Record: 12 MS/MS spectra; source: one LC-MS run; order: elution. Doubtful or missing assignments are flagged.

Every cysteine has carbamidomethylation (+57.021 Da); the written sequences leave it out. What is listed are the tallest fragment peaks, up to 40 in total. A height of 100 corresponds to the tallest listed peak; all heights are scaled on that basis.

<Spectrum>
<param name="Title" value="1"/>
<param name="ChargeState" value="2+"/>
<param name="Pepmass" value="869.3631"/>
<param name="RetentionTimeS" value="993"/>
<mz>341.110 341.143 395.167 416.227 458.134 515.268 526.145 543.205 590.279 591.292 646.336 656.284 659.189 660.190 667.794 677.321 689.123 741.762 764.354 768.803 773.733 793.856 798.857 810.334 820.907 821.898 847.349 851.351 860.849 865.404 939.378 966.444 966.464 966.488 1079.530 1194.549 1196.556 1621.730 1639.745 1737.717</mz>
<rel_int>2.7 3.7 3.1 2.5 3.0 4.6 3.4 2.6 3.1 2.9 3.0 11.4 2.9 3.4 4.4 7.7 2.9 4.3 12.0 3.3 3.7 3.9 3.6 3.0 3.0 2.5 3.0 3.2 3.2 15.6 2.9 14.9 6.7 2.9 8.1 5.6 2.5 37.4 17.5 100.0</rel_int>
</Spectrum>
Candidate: TTS[Phospho]SSDLTTSSSSSGPR
P(correct): 35%
Close rivals: TTSS[Phospho]SDLTTSSSSSGPR (20%); TTSSS[Phospho]DLTTSSSSSGPR (15%); TT[Phospho]SSSDLTTSSSSSGPR (15%); none of these (15%)
The peaks do not settle the modification site.
Neutral mass: 1736.712 Da
Interpreted peaks under the best match: {"y4+": 416.227, "b5-H2O+": 526.145, "y6+": 590.279, "b6+": 659.189, "y7+": 677.321, "y8+": 764.354, "y16-NH3++": 810.334, "precursor-NH3++": 860.849, "y9+": 865.404, "y10+": 966.444, "y11+": 1079.530, "y12+": 1194.549, "precursor+": 1737.717}

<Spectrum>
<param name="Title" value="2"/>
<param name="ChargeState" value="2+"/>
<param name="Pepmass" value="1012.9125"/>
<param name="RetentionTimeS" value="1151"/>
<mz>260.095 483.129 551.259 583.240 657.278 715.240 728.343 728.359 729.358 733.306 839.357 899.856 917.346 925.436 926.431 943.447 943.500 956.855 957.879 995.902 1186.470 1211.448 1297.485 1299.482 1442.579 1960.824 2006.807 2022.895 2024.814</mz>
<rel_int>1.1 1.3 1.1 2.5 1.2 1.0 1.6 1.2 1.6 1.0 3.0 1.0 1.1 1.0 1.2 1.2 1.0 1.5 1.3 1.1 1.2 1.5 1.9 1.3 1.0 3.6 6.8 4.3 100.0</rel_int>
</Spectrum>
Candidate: INEELESQY[Phospho]QQSM[Oxidation]DSK
P(correct): 85%
Close rivals: INEELES[Phospho]QYQQSM[Oxidation]DSK (5%)
The peaks do not settle the modification site.
Modifications: phosphorylation on Y9 and oxidation on M13 | Calculated monoisotopic mass: 2023.8082 Da | Neutral mass: 2023.810 Da
Interpreted peaks under the best match: {"y5+": 583.240, "b6+": 728.343, "y7+": 839.357, "b8-H2O+": 925.436, "b8+": 943.447, "b9+": 1186.470, "y10+": 1297.485, "b11+": 1442.579, "precursor+": 2024.814}

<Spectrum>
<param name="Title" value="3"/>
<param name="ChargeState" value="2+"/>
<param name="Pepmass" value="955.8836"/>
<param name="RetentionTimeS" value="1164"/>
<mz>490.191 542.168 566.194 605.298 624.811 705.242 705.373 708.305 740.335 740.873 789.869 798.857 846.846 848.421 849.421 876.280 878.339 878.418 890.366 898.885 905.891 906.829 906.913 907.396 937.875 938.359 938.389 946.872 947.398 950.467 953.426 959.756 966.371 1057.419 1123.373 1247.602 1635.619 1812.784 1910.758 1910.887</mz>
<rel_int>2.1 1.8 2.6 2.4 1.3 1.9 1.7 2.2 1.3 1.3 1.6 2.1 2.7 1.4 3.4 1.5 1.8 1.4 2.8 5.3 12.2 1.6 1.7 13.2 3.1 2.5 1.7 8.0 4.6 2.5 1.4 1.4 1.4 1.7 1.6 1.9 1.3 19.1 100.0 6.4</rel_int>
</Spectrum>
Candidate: MSDYS[Phospho]PNSTGSVQNTSR
P(correct): 85%
Close rivals: none of these (15%)
Modifications: phosphorylation on S5 | Calculated monoisotopic mass: 1909.7513 Da | Neutral mass: 1909.753 Da
Interpreted peaks: {"b5-H3PO4+": 566.194, "y5+": 605.298, "y14-H3PO4++": 740.335, "y15++": 846.846, "y8+": 848.421, "y16++": 890.366, "precursor-H2O++": 946.872, "y12+": 1247.602, "precursor+": 1910.758}

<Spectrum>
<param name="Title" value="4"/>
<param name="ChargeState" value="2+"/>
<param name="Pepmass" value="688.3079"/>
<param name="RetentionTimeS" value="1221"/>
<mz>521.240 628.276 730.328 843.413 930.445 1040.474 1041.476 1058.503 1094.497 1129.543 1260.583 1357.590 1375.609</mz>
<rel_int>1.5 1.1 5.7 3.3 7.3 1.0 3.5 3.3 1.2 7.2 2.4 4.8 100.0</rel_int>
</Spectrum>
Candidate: DMAQSIY[Phospho]RPSK
P(correct): 95%
Modifications: phosphorylation on Y7 | Calculated monoisotopic mass: 1374.6003 Da | Neutral mass: 1374.601 Da
Interpreted peaks: {"y8-NH3++": 521.240, "b6-H2O+": 628.276, "y5+": 730.328, "y6+": 843.413, "y7+": 930.445, "y8-NH3+": 1041.476, "y8+": 1058.503, "y9+": 1129.543, "y10+": 1260.583, "precursor+": 1375.609}

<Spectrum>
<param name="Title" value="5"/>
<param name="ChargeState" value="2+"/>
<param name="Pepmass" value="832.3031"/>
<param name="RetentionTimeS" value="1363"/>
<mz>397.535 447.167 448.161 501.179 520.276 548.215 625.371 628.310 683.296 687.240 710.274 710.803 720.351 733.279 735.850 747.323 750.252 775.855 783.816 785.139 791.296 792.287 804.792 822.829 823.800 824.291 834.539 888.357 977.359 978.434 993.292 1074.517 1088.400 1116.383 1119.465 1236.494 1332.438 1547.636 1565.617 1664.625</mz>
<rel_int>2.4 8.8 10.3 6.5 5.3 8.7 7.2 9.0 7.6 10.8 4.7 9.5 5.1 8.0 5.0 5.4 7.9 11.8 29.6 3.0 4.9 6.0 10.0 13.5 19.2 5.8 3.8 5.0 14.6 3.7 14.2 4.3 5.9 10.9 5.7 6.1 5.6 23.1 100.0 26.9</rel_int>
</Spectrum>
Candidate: FSVS[Phospho]GEGEGDATY[Phospho]GK
P(correct): 50%
Close rivals: FS[Phospho]VSGEGEGDATY[Phospho]GK (40%)
The peaks do not settle the modification site.
Neutral mass: 1662.592 Da
Interpreted peaks under the best match: {"y3+": 447.167, "b4+": 501.179, "y4+": 548.215, "b6+": 687.240, "y14-NH3++": 750.252, "y7+": 791.296, "precursor-NH3++": 823.800, "y9+": 977.359, "y10-H2O+": 1088.400, "b11+": 1116.383, "b12-H3PO4+": 1119.465}

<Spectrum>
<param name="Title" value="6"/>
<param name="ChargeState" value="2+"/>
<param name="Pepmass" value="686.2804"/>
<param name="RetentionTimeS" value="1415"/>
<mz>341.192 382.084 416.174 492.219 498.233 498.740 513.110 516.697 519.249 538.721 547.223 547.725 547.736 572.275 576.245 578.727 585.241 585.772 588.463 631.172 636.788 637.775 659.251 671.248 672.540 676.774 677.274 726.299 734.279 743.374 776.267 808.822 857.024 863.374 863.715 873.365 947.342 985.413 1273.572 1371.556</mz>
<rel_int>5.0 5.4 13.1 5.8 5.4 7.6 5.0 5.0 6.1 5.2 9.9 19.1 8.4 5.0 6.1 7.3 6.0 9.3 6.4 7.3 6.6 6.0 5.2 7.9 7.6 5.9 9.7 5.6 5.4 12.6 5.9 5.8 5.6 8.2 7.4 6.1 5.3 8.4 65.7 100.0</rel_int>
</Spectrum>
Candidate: MFHDS[Phospho]LAGGSGGR
P(correct): 50%
Close rivals: MFHDSLAGGS[Phospho]GGR (40%)
The peaks do not settle the modification site.
Neutral mass: 1370.546 Da
Interpreted peaks under the best match: {"b3+": 416.174, "y11-H3PO4++": 498.233, "y11-NH3++": 538.721, "y11++": 547.223, "precursor-H2O++": 677.274, "y9-H3PO4+": 743.374, "b10-H3PO4+": 985.413, "precursor+": 1371.556}

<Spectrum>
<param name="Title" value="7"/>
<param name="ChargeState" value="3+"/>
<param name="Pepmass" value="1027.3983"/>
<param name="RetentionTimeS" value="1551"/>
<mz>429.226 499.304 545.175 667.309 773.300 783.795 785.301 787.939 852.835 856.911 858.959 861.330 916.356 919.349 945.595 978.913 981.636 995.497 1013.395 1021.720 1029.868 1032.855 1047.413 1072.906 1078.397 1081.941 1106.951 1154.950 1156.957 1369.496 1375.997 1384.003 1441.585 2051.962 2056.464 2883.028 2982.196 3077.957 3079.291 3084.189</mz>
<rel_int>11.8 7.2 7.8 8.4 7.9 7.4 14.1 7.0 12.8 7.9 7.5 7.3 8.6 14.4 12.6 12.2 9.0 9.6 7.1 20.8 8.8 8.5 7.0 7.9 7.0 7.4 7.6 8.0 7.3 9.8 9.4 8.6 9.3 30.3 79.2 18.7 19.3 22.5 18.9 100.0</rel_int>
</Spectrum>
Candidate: VVDY[Phospho]SQFQESDDADEDY[Phospho]GRDSGPPTK
P(correct): 35%
Close rivals: VVDY[Phospho]SQFQESDDADEDYGRDS[Phospho]GPPTK (10%); VVDY[Phospho]SQFQES[Phospho]DDADEDYGRDSGPPTK (5%); none of these (50%)
The peaks do not settle the modification site.
Neutral mass: 3079.173 Da
Interpreted peaks under the best match: {"y8++": 429.226, "b7+": 919.349, "precursor-NH3+++": 1021.720, "b8+": 1047.413, "y19-NH3++": 1072.906, "y20++": 1154.950, "y23++": 1384.003}

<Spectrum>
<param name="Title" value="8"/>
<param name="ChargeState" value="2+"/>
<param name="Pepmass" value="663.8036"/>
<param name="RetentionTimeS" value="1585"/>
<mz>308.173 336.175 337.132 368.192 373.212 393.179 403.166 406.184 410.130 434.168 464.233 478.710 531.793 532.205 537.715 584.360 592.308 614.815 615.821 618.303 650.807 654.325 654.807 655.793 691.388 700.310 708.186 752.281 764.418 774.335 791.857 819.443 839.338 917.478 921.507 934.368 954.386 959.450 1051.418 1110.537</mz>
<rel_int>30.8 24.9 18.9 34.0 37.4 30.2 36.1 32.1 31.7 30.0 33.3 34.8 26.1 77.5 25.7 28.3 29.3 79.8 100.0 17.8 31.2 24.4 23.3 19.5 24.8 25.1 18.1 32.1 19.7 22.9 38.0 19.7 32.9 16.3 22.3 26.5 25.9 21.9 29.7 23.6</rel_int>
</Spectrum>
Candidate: SEWELKT[Phospho]PEK
P(correct): 90%
Modifications: phosphorylation on T7 | Calculated monoisotopic mass: 1325.5904 Da | Neutral mass: 1325.593 Da
Interpreted peaks: {"y3+": 373.212, "b3+": 403.166, "b4+": 532.205, "precursor-H3PO4++": 614.815, "precursor-H2O++": 654.807, "y8+": 1110.537}

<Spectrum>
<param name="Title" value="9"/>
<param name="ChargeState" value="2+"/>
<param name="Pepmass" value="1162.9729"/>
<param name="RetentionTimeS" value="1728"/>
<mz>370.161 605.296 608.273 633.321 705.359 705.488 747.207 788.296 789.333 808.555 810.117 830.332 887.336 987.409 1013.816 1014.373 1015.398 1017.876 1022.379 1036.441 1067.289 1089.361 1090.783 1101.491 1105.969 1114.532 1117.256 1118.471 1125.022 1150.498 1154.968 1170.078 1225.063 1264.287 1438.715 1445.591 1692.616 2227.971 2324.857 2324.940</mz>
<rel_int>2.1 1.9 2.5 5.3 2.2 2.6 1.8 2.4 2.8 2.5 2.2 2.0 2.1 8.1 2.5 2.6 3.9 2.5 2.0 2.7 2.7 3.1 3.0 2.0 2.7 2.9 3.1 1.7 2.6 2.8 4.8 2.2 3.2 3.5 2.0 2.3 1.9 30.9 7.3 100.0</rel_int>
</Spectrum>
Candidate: ADFTVVAGDEGSSTTGGSS[Phospho]EENK
P(correct): 25%
Close rivals: ADFTVVAGDEGSSTTGGS[Phospho]SEENK (20%); none of these (55%)
The peaks do not settle the modification site.
Neutral mass: 2323.931 Da
Interpreted peaks under the best match: {"b6+": 633.321, "y8-H3PO4+": 789.333, "y18-H2O++": 887.336, "y20-H2O++": 987.409, "y22-H2O++": 1118.471, "y17+": 1692.616, "precursor+": 2324.940}

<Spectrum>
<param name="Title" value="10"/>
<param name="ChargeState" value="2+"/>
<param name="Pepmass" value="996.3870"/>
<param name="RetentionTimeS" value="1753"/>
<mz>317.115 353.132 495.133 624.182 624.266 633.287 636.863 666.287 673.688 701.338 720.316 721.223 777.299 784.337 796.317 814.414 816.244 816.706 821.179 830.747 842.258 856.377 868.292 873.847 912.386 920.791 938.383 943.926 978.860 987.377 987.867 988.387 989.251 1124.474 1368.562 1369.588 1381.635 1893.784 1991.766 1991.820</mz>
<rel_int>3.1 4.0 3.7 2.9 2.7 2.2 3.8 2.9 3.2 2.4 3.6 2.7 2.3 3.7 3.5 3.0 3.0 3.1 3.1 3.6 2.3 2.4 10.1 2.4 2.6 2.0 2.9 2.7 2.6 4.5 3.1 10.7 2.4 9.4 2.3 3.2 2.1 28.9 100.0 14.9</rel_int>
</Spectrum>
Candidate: CSSCEPFPDGATNNLS[Phospho]R
P(correct): 65%
Close rivals: CSSCEPFPDGAT[Phospho]NNLSR (25%)
The peaks do not settle the modification site.
Neutral mass: 1990.759 Da
Interpreted peaks under the best match: {"b4+": 495.133, "b5+": 624.182, "b6+": 721.223, "y6+": 784.337, "y8-H3PO4+": 814.414, "b7+": 868.292, "y8+": 912.386, "precursor-H2O++": 987.377, "precursor-NH3++": 987.867, "y10+": 1124.474, "precursor+": 1991.766}

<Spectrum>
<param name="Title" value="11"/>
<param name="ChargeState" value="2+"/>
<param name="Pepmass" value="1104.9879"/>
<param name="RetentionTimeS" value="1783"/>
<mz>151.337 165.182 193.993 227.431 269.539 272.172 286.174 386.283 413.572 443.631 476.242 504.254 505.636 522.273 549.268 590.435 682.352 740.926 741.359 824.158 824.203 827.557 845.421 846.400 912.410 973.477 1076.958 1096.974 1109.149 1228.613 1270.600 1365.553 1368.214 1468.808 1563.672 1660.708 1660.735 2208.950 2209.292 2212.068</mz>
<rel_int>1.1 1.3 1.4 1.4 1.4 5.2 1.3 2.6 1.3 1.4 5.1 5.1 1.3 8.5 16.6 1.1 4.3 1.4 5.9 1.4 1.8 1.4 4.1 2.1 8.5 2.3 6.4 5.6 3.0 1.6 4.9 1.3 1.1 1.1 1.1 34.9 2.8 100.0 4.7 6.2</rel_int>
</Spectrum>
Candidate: GSQLYPAQQTDVYY[Phospho]QDPR
P(correct): 50%
Close rivals: GSQLYPAQQTDVY[Phospho]YQDPR (25%); GSQLYPAQQT[Phospho]DVYYQDPR (10%)
The peaks do not settle the modification site.
Neutral mass: 2207.961 Da
Interpreted peaks under the best match: {"y2+": 272.172, "b5+": 549.268, "b8+": 845.421, "b9+": 973.477, "b12-H2O+": 1270.600, "y12+": 1563.672, "y13+": 1660.708}

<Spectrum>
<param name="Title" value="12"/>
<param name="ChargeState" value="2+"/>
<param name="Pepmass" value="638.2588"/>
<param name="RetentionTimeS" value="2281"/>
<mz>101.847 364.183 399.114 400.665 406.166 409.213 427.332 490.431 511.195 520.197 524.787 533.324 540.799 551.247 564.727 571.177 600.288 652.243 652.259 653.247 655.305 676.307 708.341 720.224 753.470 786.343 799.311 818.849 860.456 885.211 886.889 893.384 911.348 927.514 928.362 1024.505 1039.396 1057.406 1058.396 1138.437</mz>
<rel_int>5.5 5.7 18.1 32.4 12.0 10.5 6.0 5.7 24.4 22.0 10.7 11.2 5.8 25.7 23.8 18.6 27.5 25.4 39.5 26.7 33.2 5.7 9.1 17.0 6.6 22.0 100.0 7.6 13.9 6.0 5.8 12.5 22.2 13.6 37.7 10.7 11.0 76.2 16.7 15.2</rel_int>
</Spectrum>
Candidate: FAEEFY[Phospho]SFR
P(correct): 99%
Modifications: phosphorylation on Y6 | Calculated monoisotopic mass: 1274.5009 Da | Neutral mass: 1274.503 Da
Interpreted peaks: {"y3+": 409.213, "y7-H2O++": 520.197, "y8++": 564.727, "y4+": 652.243, "y5+": 799.311, "y6-NH3+": 911.348, "y6+": 928.362, "y7-H2O+": 1039.396, "y7+": 1057.406}

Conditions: Species of origin: Homo sapiens. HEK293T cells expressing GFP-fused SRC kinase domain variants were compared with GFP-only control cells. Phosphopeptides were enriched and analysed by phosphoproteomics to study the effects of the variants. Conditions of this sample: strain: HEK293T; material: cell lysate; extract: TiO2 phosphopeptide enrichment. The digesting enzyme was trypsin.